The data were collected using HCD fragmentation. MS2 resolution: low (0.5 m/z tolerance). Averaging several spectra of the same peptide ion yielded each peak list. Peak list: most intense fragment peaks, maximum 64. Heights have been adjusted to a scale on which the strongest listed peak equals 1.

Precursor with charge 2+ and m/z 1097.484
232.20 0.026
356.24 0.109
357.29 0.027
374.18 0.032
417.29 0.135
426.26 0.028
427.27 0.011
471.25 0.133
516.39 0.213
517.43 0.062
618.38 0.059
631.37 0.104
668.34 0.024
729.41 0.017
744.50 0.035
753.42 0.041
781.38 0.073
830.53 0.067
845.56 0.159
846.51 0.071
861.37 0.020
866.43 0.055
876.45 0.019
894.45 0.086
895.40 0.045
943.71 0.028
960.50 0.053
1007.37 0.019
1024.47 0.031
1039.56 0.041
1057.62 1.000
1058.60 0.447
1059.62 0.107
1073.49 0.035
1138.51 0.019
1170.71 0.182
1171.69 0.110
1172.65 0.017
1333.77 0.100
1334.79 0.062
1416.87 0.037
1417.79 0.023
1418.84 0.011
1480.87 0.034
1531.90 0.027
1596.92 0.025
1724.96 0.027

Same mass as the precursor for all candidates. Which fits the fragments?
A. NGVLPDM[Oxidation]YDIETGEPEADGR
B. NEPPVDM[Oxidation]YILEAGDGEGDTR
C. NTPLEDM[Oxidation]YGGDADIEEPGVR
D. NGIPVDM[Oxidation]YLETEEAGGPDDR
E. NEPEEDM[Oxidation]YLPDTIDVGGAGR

E. b and y ions matched in the spectrum: 2 for A, 0 for B, 1 for C, 0 for D and 14 for E.

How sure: near certain
Fragment ions: 1057.62 y11, 1058.60 y11 M+1, 516.39 y6, 1170.71 y12, 845.56 y9, 417.29 y5, 1171.69 y12 M+1, 631.37 y7, 1333.77 y13, 846.51 y9 M+1, 517.43 y6 M+1, 1334.79 y13 M+1, 960.50 y10, 1039.56 y11-H2O, 744.50 y8, 1480.87 y14, 1024.47 b8, 1724.96 y16, 232.20 y2, 861.37 b7, 1007.37 b8-NH3